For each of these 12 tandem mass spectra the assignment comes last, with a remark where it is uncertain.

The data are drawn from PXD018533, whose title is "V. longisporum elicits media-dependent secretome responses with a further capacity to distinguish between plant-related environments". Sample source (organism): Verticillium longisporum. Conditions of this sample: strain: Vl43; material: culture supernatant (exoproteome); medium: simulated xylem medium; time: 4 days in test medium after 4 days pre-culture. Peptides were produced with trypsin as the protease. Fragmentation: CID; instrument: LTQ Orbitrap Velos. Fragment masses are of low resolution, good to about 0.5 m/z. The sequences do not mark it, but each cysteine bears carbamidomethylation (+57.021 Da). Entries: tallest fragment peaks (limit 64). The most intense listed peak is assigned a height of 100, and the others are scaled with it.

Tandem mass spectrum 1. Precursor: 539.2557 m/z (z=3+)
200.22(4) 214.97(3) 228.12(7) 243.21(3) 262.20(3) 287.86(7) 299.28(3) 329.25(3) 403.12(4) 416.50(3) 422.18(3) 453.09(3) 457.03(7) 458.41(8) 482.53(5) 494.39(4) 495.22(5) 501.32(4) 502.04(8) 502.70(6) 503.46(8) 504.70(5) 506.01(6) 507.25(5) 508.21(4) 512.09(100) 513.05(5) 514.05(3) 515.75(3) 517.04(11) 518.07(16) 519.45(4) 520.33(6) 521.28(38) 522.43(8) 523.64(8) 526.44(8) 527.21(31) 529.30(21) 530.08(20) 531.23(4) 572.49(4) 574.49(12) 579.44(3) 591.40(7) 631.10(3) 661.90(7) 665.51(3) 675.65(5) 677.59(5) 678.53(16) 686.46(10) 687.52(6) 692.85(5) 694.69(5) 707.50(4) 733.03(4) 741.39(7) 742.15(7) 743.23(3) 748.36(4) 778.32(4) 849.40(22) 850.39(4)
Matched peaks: 243.21 is b2, 521.28 is b9++, 574.49 is y6, 678.53 is y13-H2O++, 778.32 is b7
Putative peptide: IESSIM[Oxidation]TYTPGGSEK
Estimated confidence: good

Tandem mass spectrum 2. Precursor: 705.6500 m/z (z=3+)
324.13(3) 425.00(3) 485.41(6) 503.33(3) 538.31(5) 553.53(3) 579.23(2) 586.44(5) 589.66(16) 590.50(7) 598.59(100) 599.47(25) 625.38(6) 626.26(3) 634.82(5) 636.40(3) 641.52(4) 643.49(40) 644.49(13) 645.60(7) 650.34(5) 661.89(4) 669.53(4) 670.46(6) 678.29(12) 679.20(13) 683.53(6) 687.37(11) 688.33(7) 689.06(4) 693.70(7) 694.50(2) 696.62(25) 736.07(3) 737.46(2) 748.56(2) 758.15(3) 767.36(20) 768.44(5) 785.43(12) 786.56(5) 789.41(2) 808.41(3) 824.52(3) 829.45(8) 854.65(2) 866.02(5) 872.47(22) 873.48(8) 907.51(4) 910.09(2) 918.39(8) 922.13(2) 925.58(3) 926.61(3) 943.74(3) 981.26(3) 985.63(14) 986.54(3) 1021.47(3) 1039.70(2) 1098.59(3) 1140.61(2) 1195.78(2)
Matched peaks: 643.49 is y12++, 679.20 is y13++, 696.62 is b14++, 829.45 is b8, 918.39 is b18-H2O++
Putative peptide: GPVIDYLASCGSGDCTTVDK
Estimated confidence: good

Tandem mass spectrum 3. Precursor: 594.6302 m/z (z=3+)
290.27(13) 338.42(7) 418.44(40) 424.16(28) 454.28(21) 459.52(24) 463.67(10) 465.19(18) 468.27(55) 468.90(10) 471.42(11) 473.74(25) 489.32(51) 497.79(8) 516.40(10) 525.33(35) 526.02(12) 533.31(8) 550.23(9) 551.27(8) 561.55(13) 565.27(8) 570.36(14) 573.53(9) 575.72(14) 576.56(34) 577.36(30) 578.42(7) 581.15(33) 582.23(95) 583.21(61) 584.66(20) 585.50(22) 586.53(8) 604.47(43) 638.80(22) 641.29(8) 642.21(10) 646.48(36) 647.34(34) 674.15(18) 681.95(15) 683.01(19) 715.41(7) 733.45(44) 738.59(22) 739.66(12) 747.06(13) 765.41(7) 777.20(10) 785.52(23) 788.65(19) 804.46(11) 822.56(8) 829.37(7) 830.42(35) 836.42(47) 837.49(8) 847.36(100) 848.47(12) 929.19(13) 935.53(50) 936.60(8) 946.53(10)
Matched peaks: 290.27 is y2, 418.44 is y3, 459.52 is b9-H2O++, 468.27 is b9++, 473.74 is y8++, 489.32 is y4, 516.40 is b10-H2O++, 525.33 is b10++, 550.23 is b5, 604.47 is y5, 674.15 is b13-H2O++, 683.01 is b13++, 715.41 is y6-H2O, 733.45 is y6, 747.06 is b14++, 765.41 is b7, 785.52 is y14++, 804.46 is b15++, 829.37 is y7-H2O, 836.42 is b8, 837.49 is b8 isotope, 847.36 is y7, 848.47 is y7 isotope, 935.53 is b9, 936.60 is b9 isotope, 946.53 is y8
Putative peptide: LVLHSQSAVNEDAQDR
Estimated confidence: firm

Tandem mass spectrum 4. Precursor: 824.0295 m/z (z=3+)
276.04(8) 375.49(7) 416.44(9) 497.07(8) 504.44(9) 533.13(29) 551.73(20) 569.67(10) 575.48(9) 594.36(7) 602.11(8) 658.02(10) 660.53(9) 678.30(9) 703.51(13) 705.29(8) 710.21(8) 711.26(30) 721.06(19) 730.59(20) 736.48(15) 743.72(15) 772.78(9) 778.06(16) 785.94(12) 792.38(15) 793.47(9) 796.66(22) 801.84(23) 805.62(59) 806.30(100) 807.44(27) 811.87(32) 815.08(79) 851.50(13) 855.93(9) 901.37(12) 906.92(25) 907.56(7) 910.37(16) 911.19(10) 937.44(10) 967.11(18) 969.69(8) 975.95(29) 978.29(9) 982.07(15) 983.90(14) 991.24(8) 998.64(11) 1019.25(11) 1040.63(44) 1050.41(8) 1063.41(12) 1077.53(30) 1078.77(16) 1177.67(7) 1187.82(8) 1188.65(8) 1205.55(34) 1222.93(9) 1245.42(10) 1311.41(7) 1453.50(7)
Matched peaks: 660.53 is y13-H2O++, 705.29 is y7-NH3, 711.26 is b15++, 806.30 is y8-NH3, 807.44 is y8-NH3 isotope, 901.37 is b19-H2O++, 910.37 is b19++, 937.44 is y9, 967.11 is b20-H2O++, 975.95 is b20++, 982.07 is y20-H2O++, 991.24 is y20++, 1040.63 is y21++, 1050.41 is y10, 1063.41 is b22++
Putative peptide: DFGAVGDGIADDTDAINTAMSSGNR
Estimated confidence: tentative

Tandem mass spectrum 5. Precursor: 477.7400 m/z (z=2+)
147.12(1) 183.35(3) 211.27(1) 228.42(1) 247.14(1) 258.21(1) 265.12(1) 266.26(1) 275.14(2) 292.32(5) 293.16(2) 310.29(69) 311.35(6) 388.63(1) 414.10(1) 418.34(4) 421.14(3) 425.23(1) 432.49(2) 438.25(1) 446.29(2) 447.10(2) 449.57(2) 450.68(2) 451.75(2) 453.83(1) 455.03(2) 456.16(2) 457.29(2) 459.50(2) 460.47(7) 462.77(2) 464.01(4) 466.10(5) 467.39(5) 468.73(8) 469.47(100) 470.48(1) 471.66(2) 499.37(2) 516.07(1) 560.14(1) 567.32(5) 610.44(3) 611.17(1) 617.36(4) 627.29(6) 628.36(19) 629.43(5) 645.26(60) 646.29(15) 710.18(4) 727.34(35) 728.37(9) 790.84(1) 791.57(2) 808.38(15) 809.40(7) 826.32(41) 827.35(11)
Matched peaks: 310.29 is y2, 421.14 is y3-H2O, 468.73 is p-H2O++, 499.37 is b4-NH3, 567.32 is y4, 617.36 is a5, 627.29 is b5-H2O, 628.36 is b5-NH3, 629.43 is b5-NH3 isotope, 645.26 is b5, 646.29 is b5 isotope, 727.34 is y5, 728.37 is y5 isotope, 808.38 is b6, 826.32 is y6, 827.35 is y6 isotope
Putative peptide: KVCQEYK
Estimated confidence: firm

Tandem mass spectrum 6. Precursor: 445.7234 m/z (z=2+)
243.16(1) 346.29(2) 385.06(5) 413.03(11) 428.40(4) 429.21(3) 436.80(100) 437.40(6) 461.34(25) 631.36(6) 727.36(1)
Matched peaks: 243.16 is b2-NH3, 346.29 is y3, 413.03 is b4-NH3, 436.80 is p-H2O++, 461.34 is y4, 631.36 is y6, 727.36 is b7-NH3
Putative peptide: QMGIDQAK
Estimated confidence: good

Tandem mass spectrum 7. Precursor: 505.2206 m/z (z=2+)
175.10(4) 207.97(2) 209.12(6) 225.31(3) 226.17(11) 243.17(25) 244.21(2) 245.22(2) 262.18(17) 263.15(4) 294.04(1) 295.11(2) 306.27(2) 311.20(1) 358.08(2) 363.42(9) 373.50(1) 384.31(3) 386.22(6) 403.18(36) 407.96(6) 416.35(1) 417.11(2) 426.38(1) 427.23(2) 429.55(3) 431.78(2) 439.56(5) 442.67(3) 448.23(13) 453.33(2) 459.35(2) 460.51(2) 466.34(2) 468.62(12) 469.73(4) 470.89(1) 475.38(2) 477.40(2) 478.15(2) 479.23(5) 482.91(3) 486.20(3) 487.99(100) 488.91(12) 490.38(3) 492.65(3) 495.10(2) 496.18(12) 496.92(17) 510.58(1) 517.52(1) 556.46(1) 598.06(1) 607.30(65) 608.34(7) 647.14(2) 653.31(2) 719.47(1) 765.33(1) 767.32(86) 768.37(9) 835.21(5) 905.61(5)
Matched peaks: 175.10 is y1, 226.17 is b2-NH3, 243.17 is b2, 306.27 is y2, 384.31 is y6++, 386.22 is b3-NH3, 403.18 is b3, 448.23 is y7++, 496.18 is p-H2O++, 607.30 is y5, 608.34 is y5 isotope, 767.32 is y6, 768.37 is y6 isotope, 835.21 is b7
Putative peptide: NQCPFGMR
Estimated confidence: firm

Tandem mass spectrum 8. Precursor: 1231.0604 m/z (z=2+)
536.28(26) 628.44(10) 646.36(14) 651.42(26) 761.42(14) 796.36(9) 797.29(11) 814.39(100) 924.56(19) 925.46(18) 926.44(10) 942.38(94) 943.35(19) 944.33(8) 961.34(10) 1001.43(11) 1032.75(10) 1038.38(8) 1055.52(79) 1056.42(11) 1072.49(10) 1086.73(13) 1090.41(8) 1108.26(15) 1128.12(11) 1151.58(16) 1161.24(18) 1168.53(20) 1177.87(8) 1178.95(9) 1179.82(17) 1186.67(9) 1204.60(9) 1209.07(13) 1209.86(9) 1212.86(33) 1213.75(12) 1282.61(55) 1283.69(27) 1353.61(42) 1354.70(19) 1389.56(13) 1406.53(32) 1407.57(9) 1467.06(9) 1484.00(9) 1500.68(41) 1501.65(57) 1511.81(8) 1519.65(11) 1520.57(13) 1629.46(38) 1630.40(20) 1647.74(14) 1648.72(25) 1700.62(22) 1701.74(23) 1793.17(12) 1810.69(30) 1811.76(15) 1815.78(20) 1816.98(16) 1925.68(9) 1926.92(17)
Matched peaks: 536.28 is y4, 628.44 is b6-H2O, 646.36 is b6, 651.42 is y5, 761.42 is b7, 796.36 is y6-H2O, 797.29 is y6-NH3, 814.39 is y6, 942.38 is y7, 961.34 is b9, 1001.43 is y16++, 1038.38 is y8-NH3, 1055.52 is y8, 1056.42 is y8 isotope, 1086.73 is y18++, 1090.41 is b10-H2O, 1151.58 is y9-NH3 or a11, 1168.53 is y9, 1282.61 is y10, 1283.69 is y10 isotope, 1353.61 is y11, 1354.70 is y11 isotope, 1389.56 is b13-NH3, 1406.53 is b13, 1407.57 is b13 isotope, 1500.68 is y12, 1501.65 is b14-H2O, 1519.65 is b14, 1629.46 is y13, 1630.40 is y13 isotope, 1647.74 is b15, 1700.62 is y14, 1701.74 is y14 isotope, 1810.69 is b16, 1811.76 is b16 isotope, 1815.78 is y15
Putative peptide: TSTGLWDAEFANLLQYDCSNR
Estimated confidence: firm

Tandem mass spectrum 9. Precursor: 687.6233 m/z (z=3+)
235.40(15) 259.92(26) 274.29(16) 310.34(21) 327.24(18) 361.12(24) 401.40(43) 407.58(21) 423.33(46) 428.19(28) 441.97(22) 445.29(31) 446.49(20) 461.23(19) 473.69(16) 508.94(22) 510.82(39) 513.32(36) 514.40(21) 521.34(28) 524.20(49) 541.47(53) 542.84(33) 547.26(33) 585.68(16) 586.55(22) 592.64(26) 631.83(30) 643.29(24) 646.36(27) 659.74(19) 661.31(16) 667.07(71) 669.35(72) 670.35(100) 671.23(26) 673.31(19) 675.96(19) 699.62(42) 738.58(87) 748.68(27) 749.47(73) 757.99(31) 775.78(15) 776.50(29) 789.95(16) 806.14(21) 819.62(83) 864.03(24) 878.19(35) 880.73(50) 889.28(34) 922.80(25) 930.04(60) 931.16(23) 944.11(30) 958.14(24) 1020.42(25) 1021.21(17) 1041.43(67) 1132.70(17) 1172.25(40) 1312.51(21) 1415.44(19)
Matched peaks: 361.12 is a3, 423.33 is y3, 428.19 is b4-H2O, 445.29 is b8++, 510.82 is b9++, 521.34 is y7++, 586.55 is y8++ or y4, 592.64 is b10++, 643.29 is y9++, 738.58 is b12++, 749.47 is y5, 819.62 is b13++, 878.19 is y6, 889.28 is b8, 958.14 is b15++, 1020.42 is b9, 1041.43 is y7, 1172.25 is y8, 1312.51 is b11
Putative peptide: CNNGVCAIMYEYYFEK
Estimated confidence: firm

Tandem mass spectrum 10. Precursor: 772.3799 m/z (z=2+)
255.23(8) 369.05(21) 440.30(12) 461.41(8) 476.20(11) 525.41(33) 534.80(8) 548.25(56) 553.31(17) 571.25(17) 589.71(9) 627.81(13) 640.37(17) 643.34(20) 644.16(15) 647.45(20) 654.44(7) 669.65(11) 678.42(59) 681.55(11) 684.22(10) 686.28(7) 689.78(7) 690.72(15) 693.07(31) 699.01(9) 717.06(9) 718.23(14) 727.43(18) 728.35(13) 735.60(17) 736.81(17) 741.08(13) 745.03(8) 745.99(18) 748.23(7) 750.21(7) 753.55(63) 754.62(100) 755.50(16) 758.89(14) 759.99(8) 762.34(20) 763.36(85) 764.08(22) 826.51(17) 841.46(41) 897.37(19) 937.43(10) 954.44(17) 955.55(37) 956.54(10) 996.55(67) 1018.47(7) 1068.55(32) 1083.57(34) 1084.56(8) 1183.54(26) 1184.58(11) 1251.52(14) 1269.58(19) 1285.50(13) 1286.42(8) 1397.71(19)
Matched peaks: 461.41 is y3, 476.20 is b5, 534.80 is y9++, 548.25 is y4, 571.25 is b6-H2O, 627.81 is y11++, 647.45 is y5, 678.42 is y12++, 686.28 is b7-NH3, 763.36 is p-H2O++, 841.46 is y7, 897.37 is b9, 937.43 is y8-H2O, 955.55 is y8, 956.54 is y8 isotope, 996.55 is b10, 1068.55 is y9, 1083.57 is b11, 1084.56 is b11 isotope, 1183.54 is y10, 1184.58 is y10 isotope, 1251.52 is b12-H2O, 1269.58 is b12, 1397.71 is b13
Putative peptide: STTADLNGHVSWQK
Estimated confidence: firm

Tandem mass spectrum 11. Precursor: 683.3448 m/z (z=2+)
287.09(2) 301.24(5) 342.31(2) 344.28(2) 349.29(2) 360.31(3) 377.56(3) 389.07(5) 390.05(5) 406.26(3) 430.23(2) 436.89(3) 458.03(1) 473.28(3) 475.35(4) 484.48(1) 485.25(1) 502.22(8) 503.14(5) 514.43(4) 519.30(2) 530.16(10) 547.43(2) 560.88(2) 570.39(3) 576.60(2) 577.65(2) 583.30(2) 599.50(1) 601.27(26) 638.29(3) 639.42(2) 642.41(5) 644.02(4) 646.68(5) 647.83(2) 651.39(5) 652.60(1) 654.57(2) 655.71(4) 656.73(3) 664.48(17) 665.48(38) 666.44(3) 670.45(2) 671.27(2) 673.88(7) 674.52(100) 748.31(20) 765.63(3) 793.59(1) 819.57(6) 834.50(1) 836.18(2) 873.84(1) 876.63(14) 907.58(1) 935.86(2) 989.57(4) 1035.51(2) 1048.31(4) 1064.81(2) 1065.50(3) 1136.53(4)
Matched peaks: 301.24 is y3, 360.31 is b3-NH3, 473.28 is b4-NH3, 514.43 is y6, 519.30 is a5, 530.16 is b5-NH3, 601.27 is y7 or b6-NH3, 674.52 is p-H2O++, 748.31 is y8 or b7-NH3, 819.57 is y9, 876.63 is y10, 989.57 is y11, 1065.50 is b11, 1136.53 is y12
Putative peptide: QTM[Oxidation]LGAFSGGVGPK
Estimated confidence: firm

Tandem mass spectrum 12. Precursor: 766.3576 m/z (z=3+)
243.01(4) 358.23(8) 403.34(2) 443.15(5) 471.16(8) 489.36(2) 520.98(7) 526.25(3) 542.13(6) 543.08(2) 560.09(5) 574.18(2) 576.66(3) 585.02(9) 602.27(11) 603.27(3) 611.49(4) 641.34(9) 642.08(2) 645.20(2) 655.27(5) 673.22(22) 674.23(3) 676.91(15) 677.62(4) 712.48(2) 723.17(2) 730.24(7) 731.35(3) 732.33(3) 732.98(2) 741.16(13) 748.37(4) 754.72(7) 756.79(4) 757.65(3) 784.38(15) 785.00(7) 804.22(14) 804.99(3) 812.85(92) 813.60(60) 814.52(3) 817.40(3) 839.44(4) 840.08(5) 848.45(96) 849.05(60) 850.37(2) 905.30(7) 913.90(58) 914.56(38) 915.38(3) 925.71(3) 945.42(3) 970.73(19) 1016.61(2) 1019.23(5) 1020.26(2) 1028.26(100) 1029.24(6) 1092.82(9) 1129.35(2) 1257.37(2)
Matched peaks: 243.01 is b2, 358.23 is b3, 443.15 is a4, 471.16 is b4, 574.18 is a5, 585.02 is y11++, 602.27 is b5, 603.27 is b5 isotope, 641.34 is y12++, 655.27 is b6-H2O, 673.22 is b6, 674.23 is b6 isotope, 676.91 is y13++, 730.24 is b7, 731.35 is b7 isotope, 741.16 is y14++, 784.38 is y15++, 804.22 is y16-NH3++ or y16-H2O++, 812.85 is y16++, 817.40 is b8, 848.45 is y17++, 913.90 is y18++, 945.42 is b9, 970.73 is y19++, 1028.26 is y20++, 1092.82 is y21++
Putative peptide: IEDLMAGSQALQDQADAHGGNR
Estimated confidence: firm